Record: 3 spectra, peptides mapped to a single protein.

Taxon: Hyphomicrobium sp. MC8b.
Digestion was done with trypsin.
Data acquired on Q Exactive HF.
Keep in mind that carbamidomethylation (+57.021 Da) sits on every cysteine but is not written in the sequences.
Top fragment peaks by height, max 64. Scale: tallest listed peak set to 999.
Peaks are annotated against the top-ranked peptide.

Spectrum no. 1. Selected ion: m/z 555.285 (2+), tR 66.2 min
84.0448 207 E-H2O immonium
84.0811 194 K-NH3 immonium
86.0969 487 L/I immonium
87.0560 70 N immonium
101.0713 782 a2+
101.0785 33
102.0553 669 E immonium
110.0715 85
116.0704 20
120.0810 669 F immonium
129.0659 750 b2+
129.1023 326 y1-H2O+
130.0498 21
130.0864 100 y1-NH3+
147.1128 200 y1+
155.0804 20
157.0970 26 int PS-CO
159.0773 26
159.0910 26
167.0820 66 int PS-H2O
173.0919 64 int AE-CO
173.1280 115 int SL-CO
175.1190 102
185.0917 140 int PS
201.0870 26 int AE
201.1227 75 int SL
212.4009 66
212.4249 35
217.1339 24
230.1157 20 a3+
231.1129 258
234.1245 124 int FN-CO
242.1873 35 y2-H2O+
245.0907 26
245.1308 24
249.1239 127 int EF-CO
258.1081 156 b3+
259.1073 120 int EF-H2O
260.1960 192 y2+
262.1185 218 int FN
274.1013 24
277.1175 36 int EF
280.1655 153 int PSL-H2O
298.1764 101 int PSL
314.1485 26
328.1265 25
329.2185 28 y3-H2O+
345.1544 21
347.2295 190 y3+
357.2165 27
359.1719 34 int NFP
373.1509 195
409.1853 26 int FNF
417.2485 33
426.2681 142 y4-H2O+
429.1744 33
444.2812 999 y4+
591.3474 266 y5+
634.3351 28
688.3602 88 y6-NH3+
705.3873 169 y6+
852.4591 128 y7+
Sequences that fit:
- GAEFNFPSLK [secure, 99%]

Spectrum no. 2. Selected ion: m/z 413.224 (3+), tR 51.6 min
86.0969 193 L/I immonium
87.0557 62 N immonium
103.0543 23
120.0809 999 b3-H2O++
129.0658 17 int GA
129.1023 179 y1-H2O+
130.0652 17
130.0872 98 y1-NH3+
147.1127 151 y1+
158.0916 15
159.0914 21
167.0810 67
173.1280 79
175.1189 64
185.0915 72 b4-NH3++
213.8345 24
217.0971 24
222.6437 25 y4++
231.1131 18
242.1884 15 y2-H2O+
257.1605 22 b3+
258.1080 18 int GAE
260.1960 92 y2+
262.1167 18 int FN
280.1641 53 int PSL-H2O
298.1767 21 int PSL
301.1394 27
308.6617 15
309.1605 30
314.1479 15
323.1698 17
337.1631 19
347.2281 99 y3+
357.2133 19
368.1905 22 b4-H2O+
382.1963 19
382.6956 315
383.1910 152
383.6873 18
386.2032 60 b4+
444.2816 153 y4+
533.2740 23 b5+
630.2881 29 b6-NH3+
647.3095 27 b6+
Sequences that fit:
- KGAEFNFPSLK [secure, 99%]

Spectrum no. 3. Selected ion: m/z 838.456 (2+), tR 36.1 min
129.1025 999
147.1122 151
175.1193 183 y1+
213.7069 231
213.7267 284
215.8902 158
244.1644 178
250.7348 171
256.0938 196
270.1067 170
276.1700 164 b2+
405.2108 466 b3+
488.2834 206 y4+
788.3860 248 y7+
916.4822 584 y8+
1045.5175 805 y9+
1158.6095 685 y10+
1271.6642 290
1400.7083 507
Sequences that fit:
- FKELLEKNADEIAR [secure, 98%]

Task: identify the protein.
methylmalonate-semialdehyde dehydrogenase (CoA acylating) (SAMN04488557_1916, A0A1I7NF76, Hyphomicrobium facile).

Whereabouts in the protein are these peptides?
FKELLEKNADEIAR (72-85), KGAEFNFPSLK (488-498), GAEFNFPSLK (489-498).

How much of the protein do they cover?
They account for 25 of the protein's 498 residues (5%).